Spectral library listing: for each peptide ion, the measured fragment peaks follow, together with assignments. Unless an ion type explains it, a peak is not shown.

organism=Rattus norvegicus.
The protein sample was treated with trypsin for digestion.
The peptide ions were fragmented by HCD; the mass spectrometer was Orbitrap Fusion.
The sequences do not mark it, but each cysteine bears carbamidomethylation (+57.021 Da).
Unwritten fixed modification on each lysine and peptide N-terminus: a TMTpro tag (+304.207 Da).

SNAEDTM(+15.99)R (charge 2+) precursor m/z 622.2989
mass=158.09, height=5 <y_1-NH3>
mass=175.12, height=19 <y_1>
mass=258.16, height=3 <y_2-CH4SO>
mass=305.21, height=3 <intact tag>
mass=359.20, height=42 <y_3-CH4SO>
mass=392.25, height=4 <b_1>
mass=423.20, height=9 <y_3>
mass=474.23, height=9 <y_4-CH4SO>
mass=478.29, height=3 <a_2>
mass=506.29, height=4 <b_2>
mass=577.33, height=8 <b_3>
mass=590.30, height=100 <precursor-CH4SO++>
mass=674.31, height=2 <y_6-CH4SO>
mass=678.37, height=4 <a_4>
mass=706.37, height=8 <b_4>
mass=821.40, height=18 <b_5>
mass=922.44, height=3 <b_6>
How sure: secure

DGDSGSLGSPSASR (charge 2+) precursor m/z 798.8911
mass=175.12, height=30 <y_1>
mass=256.13, height=9 <internal-PSA>
mass=333.19, height=8 <y_3>
mass=420.24, height=41 <b_1>
mass=500.25, height=24 <y_5-NH3>
mass=517.27, height=24 <y_5>
mass=592.29, height=30 <b_3>
mass=661.33, height=12 <y_7>
mass=789.89, height=19 <precursor-H2O++>
mass=805.36, height=11 <b_6-H2O>
mass=823.37, height=14 <b_6>
mass=918.46, height=12 <y_10>
mass=993.48, height=12 <b_8>
mass=1005.49, height=100 <y_11>
mass=1062.50, height=9 <b_9-H2O>
mass=1080.51, height=15 <b_9>
How sure: secure